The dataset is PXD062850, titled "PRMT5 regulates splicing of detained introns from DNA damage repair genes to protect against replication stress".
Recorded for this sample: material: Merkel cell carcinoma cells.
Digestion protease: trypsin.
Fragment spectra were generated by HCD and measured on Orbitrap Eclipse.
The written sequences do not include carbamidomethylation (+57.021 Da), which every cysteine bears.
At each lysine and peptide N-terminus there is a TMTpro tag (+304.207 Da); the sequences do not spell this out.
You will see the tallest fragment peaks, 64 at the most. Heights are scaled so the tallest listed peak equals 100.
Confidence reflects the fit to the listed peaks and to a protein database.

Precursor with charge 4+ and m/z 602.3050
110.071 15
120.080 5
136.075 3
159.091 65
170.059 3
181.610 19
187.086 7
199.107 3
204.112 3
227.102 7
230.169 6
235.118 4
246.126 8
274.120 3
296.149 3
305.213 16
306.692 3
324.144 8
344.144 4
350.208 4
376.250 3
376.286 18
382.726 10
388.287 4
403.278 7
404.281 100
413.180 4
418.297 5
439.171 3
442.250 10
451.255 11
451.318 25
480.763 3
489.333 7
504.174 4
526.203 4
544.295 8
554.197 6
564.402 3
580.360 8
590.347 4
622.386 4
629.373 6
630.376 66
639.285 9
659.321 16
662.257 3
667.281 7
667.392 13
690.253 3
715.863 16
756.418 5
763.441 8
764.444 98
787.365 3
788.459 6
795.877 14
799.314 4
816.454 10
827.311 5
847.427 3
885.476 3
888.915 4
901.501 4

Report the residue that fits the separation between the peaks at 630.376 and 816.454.
Between the peaks lies a gap of 186.078, matching tryptophan (W), for which the residue mass is 186.079.

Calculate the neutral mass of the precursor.
2405.191 Da, the result of (m/z minus 1.00728) times 4.

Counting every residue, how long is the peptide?
A total of 14 residues.

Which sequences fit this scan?
VPEWCLDDWHPSEK - 0.99

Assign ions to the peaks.
451.318 y1, 580.360 y2, 667.392 y3, 764.444 y4, 382.726 y4(2+), 901.501 y5, 451.255 y5(2+), 544.295 y6(2+), 659.321 y8(2+), 715.863 y9(2+), 795.877 y10(2+), 888.915 y11(2+), 404.281 b1, 630.376 b3, 816.454 b4, 442.250 y5-18(2+), 787.365 y10-17(2+), 376.286 a1, 788.459 a4, 199.107 int PE-28, 227.102 int PE, 235.118 int HP, 246.126 int CL-28, 274.120 int CL, 296.149 int WH-28, 324.144 int WH, 344.144 int LDD, 413.180 int PEW, 439.171 int DWH, 504.174 int CLDD, 554.197 int DDWH, 110.071 immonium H, 159.091 immonium W, 305.213 whole tag